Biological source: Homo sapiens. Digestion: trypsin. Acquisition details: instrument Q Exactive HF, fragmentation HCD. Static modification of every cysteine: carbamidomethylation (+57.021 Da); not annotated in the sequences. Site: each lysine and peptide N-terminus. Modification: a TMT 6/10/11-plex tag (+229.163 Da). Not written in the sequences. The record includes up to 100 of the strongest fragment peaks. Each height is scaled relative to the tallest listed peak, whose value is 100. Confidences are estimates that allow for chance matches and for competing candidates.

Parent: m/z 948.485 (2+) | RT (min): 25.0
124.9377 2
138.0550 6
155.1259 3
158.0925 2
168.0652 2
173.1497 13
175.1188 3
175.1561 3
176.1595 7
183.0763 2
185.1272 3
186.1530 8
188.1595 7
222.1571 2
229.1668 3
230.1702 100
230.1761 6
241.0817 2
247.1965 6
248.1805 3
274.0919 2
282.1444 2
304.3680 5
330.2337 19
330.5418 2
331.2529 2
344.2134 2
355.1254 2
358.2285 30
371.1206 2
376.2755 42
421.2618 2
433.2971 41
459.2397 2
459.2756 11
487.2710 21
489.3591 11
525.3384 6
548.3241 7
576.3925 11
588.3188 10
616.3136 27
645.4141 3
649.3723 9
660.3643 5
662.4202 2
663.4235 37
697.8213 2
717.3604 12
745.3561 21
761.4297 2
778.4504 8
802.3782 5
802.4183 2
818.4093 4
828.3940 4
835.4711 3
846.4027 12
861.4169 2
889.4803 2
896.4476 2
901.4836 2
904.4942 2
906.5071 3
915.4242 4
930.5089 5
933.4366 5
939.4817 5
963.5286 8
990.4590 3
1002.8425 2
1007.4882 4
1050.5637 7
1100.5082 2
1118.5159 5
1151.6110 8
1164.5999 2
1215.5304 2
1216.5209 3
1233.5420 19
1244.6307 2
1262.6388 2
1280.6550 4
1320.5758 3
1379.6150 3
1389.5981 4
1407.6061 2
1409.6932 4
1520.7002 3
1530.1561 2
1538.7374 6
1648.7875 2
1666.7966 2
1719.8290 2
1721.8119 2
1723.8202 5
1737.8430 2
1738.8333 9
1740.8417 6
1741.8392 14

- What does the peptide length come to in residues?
  13 amino acid residues.

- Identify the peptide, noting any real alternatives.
  QEEETSGQDSSLK
Chance of being right: 0.99

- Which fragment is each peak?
  y1 +K at 376.2755, y2 +L at 489.3591, y3 +S at 576.3925, y4 +S at 663.4235, y5 +D at 778.4504, y6 +Q at 906.5071, y7 +G at 963.5286, y8 +S at 1050.5637, y9 +T at 1151.6110, y10 +E at 1280.6550, y11 +E at 1409.6932, y12 +E at 1538.7374, b1 +Q at 358.2285, b2 +E at 487.2710, b3 +E at 616.3136, b4 +E at 745.3561, b5 +T at 846.4027, b6 +S at 933.4366, b7 +G at 990.4590, b8 +Q at 1118.5159, b9 +D at 1233.5420, b10 +S at 1320.5758, b11 +S at 1407.6061, b12 +L at 1520.7002, y4-H2O at 645.4141, y5-NH3 at 761.4297, y6-NH3 at 889.4803, y10-H2O at 1262.6388, b5-H2O at 828.3940, b6-H2O at 915.4242, b8-H2O at 1100.5082, b9-H2O at 1215.5304, b9-NH3 at 1216.5209, b11-H2O at 1389.5981, a1 at 330.2337, a2 at 459.2756, a3 at 588.3188, a4 at 717.3604, a5 at 818.4093, a11 at 1379.6150, precursor-H2O²⁺ at 939.4817, tag ion at 230.1702

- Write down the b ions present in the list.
  b1, b2, b3, b4, b5, b6, b7, b8, b9, b10, b11 and b12.

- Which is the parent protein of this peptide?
  Protein SCAF11 (SCAF11, Q99590), residues 1179 to 1191.